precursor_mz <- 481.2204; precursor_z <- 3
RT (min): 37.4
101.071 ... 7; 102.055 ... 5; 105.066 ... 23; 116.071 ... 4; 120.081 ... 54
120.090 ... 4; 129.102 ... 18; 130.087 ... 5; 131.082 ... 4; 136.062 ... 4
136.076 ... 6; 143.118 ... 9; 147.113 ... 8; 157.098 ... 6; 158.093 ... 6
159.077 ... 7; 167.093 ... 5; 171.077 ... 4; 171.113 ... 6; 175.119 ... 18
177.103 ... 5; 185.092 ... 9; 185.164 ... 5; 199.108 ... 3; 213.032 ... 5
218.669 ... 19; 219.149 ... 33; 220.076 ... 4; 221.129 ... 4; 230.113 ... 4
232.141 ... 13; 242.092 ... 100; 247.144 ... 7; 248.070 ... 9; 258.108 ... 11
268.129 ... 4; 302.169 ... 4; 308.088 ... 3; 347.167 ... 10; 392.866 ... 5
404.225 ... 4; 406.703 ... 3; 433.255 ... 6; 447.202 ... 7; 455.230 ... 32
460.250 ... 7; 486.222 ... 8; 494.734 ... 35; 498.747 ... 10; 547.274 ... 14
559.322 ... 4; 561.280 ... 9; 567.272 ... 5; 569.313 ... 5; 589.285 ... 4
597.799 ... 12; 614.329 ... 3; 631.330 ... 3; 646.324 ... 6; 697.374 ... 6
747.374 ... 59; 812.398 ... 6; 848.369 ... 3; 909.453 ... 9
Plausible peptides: {"SC(cam)TPSPDQISH(cam)R": "70%", "anything else": "30%"}
Assignments: y1 +R 175.119; y4 +ISH(cam) 569.313; y5 +Q 697.374; y6 +D 812.398; y6 2+ 406.703; y7 +P 909.453; y7 2+ 455.230; y8 2+ +S 498.747; y9 2+ +P 547.274; y10 2+ +T 597.799; b2 +SC(cam) 248.070; y1-NH3 158.093; y10-NH3 2+ 589.285; a2 220.076; imm Q 101.071

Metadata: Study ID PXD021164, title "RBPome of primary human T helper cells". Sample species: Homo sapiens. The study maps RNA-binding proteins (the RBPome) of primary T helper cells by UV crosslinking followed by oligo-dT RNA interactome capture and orthogonal organic phase separation. This human RNA interactome capture subset compares UV-crosslinked with non-crosslinked CD4+ T cell blasts cultured under TH0 conditions from separate donors, plus one induced regulatory T cell sample. The proteins underwent trypsin digestion. The mass spectrometer used was Q Exactive HF, with HCD as the fragmentation method.